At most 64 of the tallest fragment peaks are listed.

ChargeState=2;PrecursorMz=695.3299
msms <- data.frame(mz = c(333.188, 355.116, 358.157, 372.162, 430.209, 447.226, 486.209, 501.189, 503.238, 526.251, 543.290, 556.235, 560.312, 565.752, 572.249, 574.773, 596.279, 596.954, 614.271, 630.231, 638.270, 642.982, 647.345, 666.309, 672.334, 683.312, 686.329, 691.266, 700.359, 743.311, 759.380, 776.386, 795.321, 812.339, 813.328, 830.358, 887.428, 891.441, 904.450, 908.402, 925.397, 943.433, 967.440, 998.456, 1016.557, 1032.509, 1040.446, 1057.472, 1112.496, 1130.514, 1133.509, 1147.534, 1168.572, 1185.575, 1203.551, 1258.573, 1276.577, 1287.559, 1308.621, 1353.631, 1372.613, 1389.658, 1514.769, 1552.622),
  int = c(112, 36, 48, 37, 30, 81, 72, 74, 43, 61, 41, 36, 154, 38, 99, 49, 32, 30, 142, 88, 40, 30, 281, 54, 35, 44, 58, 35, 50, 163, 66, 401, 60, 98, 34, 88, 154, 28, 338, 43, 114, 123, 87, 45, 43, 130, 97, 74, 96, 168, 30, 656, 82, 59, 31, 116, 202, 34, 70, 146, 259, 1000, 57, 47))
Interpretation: IEDQQESLNKW 99%
PTMs: none
Molecular formula: C60H92N16O22
Backbone bonds with an ion: 10 of 10
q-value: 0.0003
Protein match: Lupus La protein (SSB, P05455)
Protein positions: 319-329
Protein's organism: Homo sapiens
Observed mass: 1388.645 Da
Order taken from the database: none
Fragment annotation:
333.19 → y2+
447.23 → y3+
560.31 → y4+
647.35 → y5+
776.39 → y6+
904.45 → y7+
1032.51 → y8+
1147.53 → y9+
1276.58 → y10+
358.16 → b3+
486.21 → b4+
614.27 → b5+
743.31 → b6+
830.36 → b7+
943.43 → b8+
1057.47 → b9+
1185.58 → b10+
430.21 → y3-NH3+
543.29 → y4-NH3+
759.38 → y6-NH3+
887.43 → y7-NH3+
1130.51 → y9-NH3+
565.75 → y9-NH3++
1258.57 → y10-H2O+
596.28 → b5-H2O+
812.34 → b7-H2O+
813.33 → b7-NH3+
925.40 → b8-H2O+
1040.45 → b9-NH3+
1168.57 → b10-NH3+
686.33 → p-H2O++
1389.66 → p+
501.19 → int EDQQ

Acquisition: Sample species: Homo sapiens. The study maps the HLA class I immunopeptidome of mesothelioma to find candidate vaccine antigens such as cancer-testis antigens, endogenous retrovirus peptides and modified peptides. This deposit holds four pleural effusion cell samples, one per patient with epithelioid mesothelioma, each analysed once; there is no control group. Sample conditions: material: pleural effusion cells; clinical group: epithelioid malignant pleural mesothelioma; extract: HLA class I peptides (W6/32 immunoprecipitation). No protease step here; the peptides were measured undigested. The instrument used was Bruker Daltonics timsTOF series.